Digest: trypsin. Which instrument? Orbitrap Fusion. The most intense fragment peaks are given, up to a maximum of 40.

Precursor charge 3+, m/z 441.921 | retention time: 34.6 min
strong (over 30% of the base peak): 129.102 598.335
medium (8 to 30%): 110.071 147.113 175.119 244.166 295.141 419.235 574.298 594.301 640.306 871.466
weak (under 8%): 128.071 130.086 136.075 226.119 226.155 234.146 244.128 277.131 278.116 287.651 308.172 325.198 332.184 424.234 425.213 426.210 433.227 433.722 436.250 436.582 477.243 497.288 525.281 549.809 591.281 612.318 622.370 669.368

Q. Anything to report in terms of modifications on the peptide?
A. None.

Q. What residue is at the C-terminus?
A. Residue: arginine (R).

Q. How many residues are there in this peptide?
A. Its length is 12 residues.

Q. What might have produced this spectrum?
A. KPARPTVPSSQR
Estimated confidence: confident

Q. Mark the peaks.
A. {"175.119": "y1", "477.243": "y4", "574.298": "y5", "287.651": "y5++", "871.466": "y8", "549.809": "y10++", "598.335": "y11++", "226.155": "b2", "436.250": "precursor-NH3+++", "325.198": "int PAR", "622.370": "int PARPTV", "436.582": "precursor-NH3+++ M+1"}